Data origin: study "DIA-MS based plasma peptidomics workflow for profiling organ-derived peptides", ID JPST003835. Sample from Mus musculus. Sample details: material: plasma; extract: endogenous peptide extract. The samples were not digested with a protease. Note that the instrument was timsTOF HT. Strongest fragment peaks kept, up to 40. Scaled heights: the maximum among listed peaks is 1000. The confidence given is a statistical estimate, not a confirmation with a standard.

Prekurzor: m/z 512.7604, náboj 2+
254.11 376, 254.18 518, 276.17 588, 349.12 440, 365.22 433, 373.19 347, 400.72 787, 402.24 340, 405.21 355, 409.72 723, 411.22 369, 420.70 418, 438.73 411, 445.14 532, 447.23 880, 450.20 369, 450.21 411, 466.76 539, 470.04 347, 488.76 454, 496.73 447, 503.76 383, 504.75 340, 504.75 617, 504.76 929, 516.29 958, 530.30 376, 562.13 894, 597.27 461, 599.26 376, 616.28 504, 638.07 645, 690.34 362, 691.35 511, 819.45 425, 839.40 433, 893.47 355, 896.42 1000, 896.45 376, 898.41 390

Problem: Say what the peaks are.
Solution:
y4 450.20
y5 597.27
y7 839.40
y8 896.42
b4-NH3 411.22
b7-H2O++ 400.72
prec-H2O++ 503.76
int EFK 405.21

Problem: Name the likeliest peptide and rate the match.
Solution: KGLEFKDGM
Estimated probability: 99%

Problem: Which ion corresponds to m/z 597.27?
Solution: The ion y5 gives the peak at m/z 597.27; it corresponds to the last 5 residues (FKDGM), charge 1+.

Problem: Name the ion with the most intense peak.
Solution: m/z 896.42 represents y8, namely the last 8 residues (GLEFKDGM), charge 1+.